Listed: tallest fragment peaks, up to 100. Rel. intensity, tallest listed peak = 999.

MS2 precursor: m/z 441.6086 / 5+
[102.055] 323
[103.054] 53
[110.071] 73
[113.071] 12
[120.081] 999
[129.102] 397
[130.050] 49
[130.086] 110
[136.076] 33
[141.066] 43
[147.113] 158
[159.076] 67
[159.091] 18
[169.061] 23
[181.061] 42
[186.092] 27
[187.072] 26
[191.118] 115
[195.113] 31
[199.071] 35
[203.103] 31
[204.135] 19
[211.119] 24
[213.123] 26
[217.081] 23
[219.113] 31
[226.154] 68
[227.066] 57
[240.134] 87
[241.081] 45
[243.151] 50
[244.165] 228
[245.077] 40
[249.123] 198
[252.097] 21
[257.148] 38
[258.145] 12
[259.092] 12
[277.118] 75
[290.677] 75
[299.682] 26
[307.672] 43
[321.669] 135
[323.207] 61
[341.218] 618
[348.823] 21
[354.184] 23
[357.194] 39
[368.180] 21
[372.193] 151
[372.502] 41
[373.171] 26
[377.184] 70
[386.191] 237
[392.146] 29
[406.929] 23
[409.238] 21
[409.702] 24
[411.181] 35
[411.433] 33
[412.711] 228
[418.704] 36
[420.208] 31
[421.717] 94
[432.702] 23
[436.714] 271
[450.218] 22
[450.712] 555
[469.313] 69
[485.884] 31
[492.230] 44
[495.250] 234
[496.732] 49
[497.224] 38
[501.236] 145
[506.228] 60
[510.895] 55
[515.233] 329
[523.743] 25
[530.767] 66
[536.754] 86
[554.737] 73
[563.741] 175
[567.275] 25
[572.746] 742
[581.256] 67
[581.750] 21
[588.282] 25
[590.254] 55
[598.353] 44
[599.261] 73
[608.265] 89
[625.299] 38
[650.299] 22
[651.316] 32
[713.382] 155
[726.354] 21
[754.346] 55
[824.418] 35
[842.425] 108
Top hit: ARREEEEEDAFEDEKPPK
Probability correct: 0.99
Elemental formula: C92H142N26O37
Theoretical neutral mass: 2203.0029 Da
Precursor mass error: +1.7 ppm
Intensity explained: 78%
Bond coverage: 14 of 17
Protein: DNA repair protein complementing XP-C cells (XPC, Q01831)
Order not shown by the fragments: A1-E4
Peaks accounted for:
147.113 y1+
244.165 y2+
341.218 y3+
469.313 y4+
598.353 y5+
299.682 y5++
713.382 y6+
357.194 y6++
842.425 y7+
421.717 y7++
495.250 y8++
530.767 y9++
354.184 y9+++
588.282 y10++
257.148 b4++
321.669 b5++
386.191 b6++
450.712 b7++
515.233 b8++
572.746 b9++
608.265 b10++
129.102 y1-H2O+
130.086 y1-NH3+
226.154 y2-H2O+
323.207 y3-H2O+
290.677 y5-H2O++
824.418 y7-H2O+
412.711 y7-H2O++
211.119 b2-NH3+
625.299 b5-NH3+
754.346 b6-NH3+
377.184 b6-H2O++
506.228 b8-H2O++
563.741 b9-H2O++
599.261 b10-H2O++
159.076 int DA-CO
187.072 int DA
191.118 int AF-CO
195.113 int PP
217.081 int ED-CO
219.113 int AF
227.066 int ED-H2O
240.134 int EK-H2O
241.081 int EE-H2O
245.077 int ED
249.123 int FE-CO
258.145 int EK
259.092 int EE
277.118 int FE
373.171 int DEK
392.146 int FED
102.055 imm. E
120.081 imm. F

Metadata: The biological source of the sample is Homo sapiens. The protease used was trypsin. Fragmentation method: HCD.